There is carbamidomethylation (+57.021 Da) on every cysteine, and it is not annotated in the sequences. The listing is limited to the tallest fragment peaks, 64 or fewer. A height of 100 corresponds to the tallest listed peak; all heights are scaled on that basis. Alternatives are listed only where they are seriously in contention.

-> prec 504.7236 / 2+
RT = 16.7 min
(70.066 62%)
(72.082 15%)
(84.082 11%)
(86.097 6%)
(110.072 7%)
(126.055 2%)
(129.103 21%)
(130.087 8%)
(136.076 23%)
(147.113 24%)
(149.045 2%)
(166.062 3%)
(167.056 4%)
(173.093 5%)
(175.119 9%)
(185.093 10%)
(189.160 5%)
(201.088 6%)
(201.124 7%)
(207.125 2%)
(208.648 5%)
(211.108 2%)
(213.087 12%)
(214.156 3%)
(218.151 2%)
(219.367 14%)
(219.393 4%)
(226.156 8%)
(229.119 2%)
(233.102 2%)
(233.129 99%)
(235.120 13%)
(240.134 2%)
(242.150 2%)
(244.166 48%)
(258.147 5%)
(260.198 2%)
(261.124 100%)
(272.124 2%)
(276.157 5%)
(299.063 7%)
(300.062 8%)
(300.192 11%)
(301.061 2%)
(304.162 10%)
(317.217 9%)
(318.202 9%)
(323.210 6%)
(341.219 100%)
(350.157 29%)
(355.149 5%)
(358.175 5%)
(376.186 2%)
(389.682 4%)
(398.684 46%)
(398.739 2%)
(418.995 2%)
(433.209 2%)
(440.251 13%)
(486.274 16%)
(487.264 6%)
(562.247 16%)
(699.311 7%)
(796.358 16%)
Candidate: PDPHEEER
Assignment confidence: 99%
PTMs: none | Elemental formula: C41H61N13O17 | Calculated monoisotopic mass: 1007.4308 Da | Mass error: +1.8 ppm | Bonds covered: 6 of 7 | Protein match: Stretchin-Mlck, isoform R (Strn-Mlck, A1ZA73) | Position in protein: 405-412 | Observed mass: 1007.433 Da
Assignments: imm(P) = 70.07, imm(H) = 110.07, y1 = 175.12, a2 = 185.09, b2 = 213.09, y2 = 304.16, y5(2+) = 350.16, y6-H2O(2+) = 389.68, y6(2+) = 398.68, y3 = 433.21, y4 = 562.25, y5 = 699.31, y6 = 796.36

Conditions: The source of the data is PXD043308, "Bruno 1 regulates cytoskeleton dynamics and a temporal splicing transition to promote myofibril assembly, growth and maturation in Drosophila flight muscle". The biological material was derived from Drosophila melanogaster. Experimental condition: material: flight muscle. Digestion: trypsin. Tandem mass spectra were obtained on Q Exactive HF by means of HCD fragmentation.